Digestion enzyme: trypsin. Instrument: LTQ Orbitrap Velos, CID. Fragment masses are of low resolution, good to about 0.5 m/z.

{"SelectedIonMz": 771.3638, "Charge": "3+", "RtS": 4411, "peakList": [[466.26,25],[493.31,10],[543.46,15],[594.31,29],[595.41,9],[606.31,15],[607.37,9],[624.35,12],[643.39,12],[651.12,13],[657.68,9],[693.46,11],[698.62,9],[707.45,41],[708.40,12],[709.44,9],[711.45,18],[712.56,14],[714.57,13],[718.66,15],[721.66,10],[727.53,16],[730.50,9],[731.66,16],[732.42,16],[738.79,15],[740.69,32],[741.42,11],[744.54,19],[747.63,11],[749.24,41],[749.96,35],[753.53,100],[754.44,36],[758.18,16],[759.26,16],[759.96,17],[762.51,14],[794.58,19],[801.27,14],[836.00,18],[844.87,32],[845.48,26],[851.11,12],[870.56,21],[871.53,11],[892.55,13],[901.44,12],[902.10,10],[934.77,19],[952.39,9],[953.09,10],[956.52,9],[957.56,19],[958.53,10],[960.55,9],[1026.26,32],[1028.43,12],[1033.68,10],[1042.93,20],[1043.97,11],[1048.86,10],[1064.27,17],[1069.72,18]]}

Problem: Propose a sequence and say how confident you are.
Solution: ESFFLSSTEAQQSYLQGFSR
Certainty: 0.99

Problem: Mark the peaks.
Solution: {"707.45": "y6", "1026.26": "b18++", "844.87": "y15++", "594.31": "y5", "466.26": "y4", "870.56": "y7", "957.56": "y8", "1069.72": "b19++", "711.45": "b6", "758.18": "y13++", "606.31": "b5-H2O", "708.40": "y6 M+1", "901.44": "y16++", "1028.43": "b9", "624.35": "b5", "871.53": "y7 M+1", "493.31": "b4-H2O", "1048.86": "y18++", "958.53": "y8 M+1", "595.41": "y5 M+1"}

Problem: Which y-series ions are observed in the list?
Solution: y4, y5, y6, y7, y8, y13, y15, y16 and y18.

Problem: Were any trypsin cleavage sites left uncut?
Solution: Zero.

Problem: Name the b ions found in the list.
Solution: b5, b6, b9, b18 and b19.